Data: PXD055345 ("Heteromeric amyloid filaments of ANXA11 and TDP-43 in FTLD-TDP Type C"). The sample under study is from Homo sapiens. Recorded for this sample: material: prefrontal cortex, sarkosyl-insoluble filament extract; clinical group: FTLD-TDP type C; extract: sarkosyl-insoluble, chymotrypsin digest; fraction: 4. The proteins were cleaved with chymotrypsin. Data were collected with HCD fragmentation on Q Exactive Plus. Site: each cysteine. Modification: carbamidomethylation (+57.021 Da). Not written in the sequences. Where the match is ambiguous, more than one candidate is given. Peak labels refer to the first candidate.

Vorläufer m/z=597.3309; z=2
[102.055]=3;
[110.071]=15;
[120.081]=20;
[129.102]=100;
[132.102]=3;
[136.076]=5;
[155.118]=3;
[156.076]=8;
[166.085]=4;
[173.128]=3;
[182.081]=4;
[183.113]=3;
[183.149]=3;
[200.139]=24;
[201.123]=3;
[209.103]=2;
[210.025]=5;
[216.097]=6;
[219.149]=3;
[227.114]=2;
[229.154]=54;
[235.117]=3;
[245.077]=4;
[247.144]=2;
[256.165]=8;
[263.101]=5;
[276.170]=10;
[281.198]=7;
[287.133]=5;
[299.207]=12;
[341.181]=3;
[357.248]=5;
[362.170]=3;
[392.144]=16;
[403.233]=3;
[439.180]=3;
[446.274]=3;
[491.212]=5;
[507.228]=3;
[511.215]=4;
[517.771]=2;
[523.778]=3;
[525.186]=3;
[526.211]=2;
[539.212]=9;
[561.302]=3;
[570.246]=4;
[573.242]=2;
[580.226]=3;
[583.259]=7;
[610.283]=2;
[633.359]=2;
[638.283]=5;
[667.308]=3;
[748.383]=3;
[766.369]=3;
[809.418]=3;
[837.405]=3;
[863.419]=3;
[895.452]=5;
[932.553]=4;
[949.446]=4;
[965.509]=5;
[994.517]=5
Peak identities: 132.102 [y1 +L]; 229.154 [y2 +P]; 357.248 [y3 +K]; 633.359 [y5 +EF]; 748.383 [y6 +D]; 895.452 [y7 +F]; 994.517 [y8 +V]; 200.139 [b2 +AK]; 299.207 [b3 +V]; 446.274 [b4 +F]; 561.302 [b5 +D]; 837.405 [b7 +EF]; 965.509 [b8 +K]; 183.113 [b2-NH3]; 281.198 [b3-H2O]; 809.418 [a7]; 362.170 [internal-VFD]; 392.144 [internal-FDE]; 491.212 [internal-VFDE]; 539.212 [internal-FDEF]; 102.055 [Imm-E]; 120.081 [Imm-F]
Call: AKVFDEFKPL (prob. 99%)
PTMs: none; Chemical formula: C58H88N12O15; Monoisotopic mass: 1192.6492 Da; Backbone bonds with an ion: 7 of 9; Species: Homo sapiens; Measured neutral mass: 1192.647 Da